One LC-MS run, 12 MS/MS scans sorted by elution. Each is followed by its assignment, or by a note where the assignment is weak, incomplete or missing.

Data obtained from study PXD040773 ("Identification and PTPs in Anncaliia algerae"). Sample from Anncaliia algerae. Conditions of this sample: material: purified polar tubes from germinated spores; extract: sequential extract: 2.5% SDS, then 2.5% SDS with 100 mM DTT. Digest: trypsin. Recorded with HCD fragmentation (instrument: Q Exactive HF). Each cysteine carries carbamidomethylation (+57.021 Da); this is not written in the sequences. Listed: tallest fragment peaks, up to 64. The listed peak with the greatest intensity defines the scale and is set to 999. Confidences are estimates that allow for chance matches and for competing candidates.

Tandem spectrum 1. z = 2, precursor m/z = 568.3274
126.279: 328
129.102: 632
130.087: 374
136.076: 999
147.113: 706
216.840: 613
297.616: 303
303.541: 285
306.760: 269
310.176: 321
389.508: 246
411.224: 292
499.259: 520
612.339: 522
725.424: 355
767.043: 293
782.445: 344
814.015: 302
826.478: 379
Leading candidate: RINDILTYK, probability 99%
Modified residues: none
Chemical formula: C51H86N14O15
Precursor mass error: +0.5 ppm
Protein's organism: Anncaliia algerae
Order not shown by the fragments: R1-D4
Explained peaks: 129.10 -> y1-H2O, 130.09 -> y1-NH3, 136.08 -> imm(Y), 147.11 -> y1, 310.18 -> y2, 411.22 -> y3, 499.26 -> b4, 612.34 -> b5, 725.42 -> b6, 826.48 -> b7

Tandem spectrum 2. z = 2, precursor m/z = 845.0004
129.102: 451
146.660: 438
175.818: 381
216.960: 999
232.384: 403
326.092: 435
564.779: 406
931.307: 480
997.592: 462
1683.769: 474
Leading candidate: KTYSIVPLQNVVISK, probability 60%
Explained peaks: 129.10 -> y1-H2O, 997.59 -> y9

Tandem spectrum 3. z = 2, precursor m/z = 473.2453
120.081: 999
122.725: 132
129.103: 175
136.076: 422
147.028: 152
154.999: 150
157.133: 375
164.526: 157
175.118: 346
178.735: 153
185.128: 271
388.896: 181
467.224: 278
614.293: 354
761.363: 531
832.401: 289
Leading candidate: LAFFYER, probability 90%
Modified residues: none
Chemical formula: C47H64N10O11
Precursor mass error: +0.5 ppm
Protein's organism: Anncaliia algerae
Order not shown by the fragments: Y5-E6
Explained peaks: 120.08 -> imm(F), 136.08 -> imm(Y), 157.13 -> a2, 175.12 -> y1, 185.13 -> b2, 467.22 -> y3, 614.29 -> y4, 761.36 -> y5, 832.40 -> y6

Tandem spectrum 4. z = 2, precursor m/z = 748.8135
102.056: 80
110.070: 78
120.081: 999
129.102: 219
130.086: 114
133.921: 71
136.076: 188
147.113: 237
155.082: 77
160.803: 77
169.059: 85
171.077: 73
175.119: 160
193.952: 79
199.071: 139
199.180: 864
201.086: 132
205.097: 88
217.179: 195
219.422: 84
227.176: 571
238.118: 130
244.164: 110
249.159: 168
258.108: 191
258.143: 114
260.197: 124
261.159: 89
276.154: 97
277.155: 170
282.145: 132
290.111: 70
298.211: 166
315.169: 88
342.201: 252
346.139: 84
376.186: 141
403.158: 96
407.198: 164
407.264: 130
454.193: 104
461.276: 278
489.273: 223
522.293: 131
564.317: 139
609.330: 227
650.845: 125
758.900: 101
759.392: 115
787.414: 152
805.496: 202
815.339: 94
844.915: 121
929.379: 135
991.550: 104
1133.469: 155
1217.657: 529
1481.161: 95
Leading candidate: ESFGFNNYMMEK, probability 98%
Modified residues: none
Chemical formula: C66H93N15O21S2
Precursor mass error: +0.8 ppm
Protein's organism: Anncaliia algerae
Order not shown by the fragments: E1-F3, G4-F5, N7-M9
Explained peaks: 102.06 -> a1, 120.08 -> imm(F), 129.10 -> y1-H2O, 130.09 -> y1-NH3, 136.08 -> imm(Y), 147.11 -> y1, 199.07 -> b2-H2O, 258.14 -> y2-H2O, 276.15 -> y2, 346.14 -> b3-H2O, 403.16 -> b4-H2O, 407.20 -> y3, 815.34 -> y6, 929.38 -> y7, 1133.47 -> y9

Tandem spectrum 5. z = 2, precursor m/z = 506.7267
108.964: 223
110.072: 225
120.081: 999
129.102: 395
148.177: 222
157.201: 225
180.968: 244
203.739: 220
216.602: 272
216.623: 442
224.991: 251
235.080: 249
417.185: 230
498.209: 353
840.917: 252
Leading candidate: KRNFCQC, probability 55%
Explained peaks: 120.08 -> imm(F), 498.21 -> prec-NH3^2

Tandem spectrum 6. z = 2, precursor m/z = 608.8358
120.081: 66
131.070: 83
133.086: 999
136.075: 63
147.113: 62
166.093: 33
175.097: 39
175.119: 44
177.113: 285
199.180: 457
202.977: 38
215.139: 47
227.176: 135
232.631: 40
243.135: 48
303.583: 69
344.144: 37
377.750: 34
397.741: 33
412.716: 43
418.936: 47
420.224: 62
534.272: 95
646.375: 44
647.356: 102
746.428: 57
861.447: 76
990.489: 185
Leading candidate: ILEDVLNCIK, probability 98%
Modified residues: only the fixed ones
Chemical formula: C53H93N13O17S
Precursor mass error: +3.1 ppm
Protein's organism: Anncaliia algerae
Order not shown by the fragments: C8-I9
Explained peaks: 147.11 -> y1, 199.18 -> a2, 227.18 -> b2, 344.14 -> internal-EDV, 420.22 -> y3, 534.27 -> y4, 647.36 -> y5, 746.43 -> y6, 861.45 -> y7, 990.49 -> y8

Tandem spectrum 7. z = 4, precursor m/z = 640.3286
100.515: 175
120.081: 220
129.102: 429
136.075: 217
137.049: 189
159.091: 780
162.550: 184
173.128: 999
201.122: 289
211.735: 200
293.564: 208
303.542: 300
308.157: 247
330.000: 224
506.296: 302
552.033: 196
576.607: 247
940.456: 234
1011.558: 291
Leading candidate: not identified

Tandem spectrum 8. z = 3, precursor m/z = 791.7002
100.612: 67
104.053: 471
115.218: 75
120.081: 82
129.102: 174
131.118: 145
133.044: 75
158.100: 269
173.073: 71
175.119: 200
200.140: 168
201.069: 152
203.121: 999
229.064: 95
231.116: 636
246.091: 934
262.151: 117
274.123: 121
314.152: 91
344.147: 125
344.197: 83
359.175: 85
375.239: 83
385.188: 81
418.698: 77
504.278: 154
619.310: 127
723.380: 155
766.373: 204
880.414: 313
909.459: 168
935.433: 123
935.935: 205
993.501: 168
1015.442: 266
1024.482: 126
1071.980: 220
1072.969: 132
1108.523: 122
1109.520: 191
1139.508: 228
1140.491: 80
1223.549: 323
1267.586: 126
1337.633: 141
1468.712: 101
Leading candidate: MVICSEADSLKDDWSNSIFR, probability 90%
Modified residues: only the fixed ones
Chemical formula: C101H157N27O35S2
Precursor mass error: +0.5 ppm
Protein's organism: Anncaliia algerae
Order not shown by the fragments: M1-V2, S5-L10, S15-F19
Explained peaks: 104.05 -> imm(M), 120.08 -> imm(F), 133.04 -> imm(C(cam)), 175.12 -> y1, 203.12 -> a2, 231.12 -> b2, 274.12 -> internal-IC, 344.20 -> b3, 619.31 -> y5-NH3, 723.38 -> y6, 909.46 -> y7, 935.43 -> y16^2, 935.94 -> y16^2 isotope, 1015.44 -> y17^2, 1024.48 -> y8, 1071.98 -> y18^2, 1139.51 -> y9, 1267.59 -> y10
Apparently also in the isolation window: MNIDDINFDEISR, charge 2, m/z 791.36; its peaks: 246.09 -> b2, 262.15 -> y2, 359.18 -> b3, 504.28 -> y4, 766.37 -> y6, 880.41 -> y7, 993.50 -> y8, 1108.52 -> y9, 1223.55 -> y10

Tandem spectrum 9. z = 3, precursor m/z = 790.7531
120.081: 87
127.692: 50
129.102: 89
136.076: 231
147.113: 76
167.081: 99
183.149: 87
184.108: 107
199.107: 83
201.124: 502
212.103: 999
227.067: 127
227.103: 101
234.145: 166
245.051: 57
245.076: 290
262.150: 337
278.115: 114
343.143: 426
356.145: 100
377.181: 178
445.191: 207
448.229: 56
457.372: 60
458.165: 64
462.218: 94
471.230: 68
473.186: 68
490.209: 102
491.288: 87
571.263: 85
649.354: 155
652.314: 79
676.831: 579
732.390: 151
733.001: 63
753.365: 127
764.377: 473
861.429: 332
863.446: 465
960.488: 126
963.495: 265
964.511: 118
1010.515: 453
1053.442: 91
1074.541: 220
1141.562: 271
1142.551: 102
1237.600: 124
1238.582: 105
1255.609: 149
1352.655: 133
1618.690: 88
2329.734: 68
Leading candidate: unidentified

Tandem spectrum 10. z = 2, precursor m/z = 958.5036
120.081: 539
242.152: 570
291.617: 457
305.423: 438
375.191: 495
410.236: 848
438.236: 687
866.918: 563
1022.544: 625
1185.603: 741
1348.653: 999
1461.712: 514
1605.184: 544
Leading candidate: QLNVLYYSFSINEIGR, probability 85%
Modified residues: none
Chemical formula: C88H134N22O26
Precursor mass error: +4.5 ppm
Protein's organism: Anncaliia algerae
Order not shown by the fragments: Q1-L2, N3-V4, S8-R16
Explained peaks: 120.08 -> imm(F), 242.15 -> b2, 438.24 -> b4-NH3, 1022.54 -> y9, 1185.60 -> y10, 1348.65 -> y11, 1461.71 -> y12

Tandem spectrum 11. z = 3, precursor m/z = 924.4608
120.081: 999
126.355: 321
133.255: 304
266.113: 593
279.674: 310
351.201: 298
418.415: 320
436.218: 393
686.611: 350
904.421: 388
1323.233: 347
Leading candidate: [-17.0265]-QGPLGPLFRPDNFIFGQSGAGNNWAK, probability 60%
Explained peaks: 120.08 -> imm(F), 266.11 -> b3, 436.22 -> b5, 904.42 -> y9

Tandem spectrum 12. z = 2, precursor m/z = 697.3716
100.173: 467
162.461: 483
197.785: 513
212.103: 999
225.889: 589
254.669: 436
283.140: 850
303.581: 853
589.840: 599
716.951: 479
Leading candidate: NPLIEPFSSVYK, probability 60%
Explained peaks: 212.10 -> b2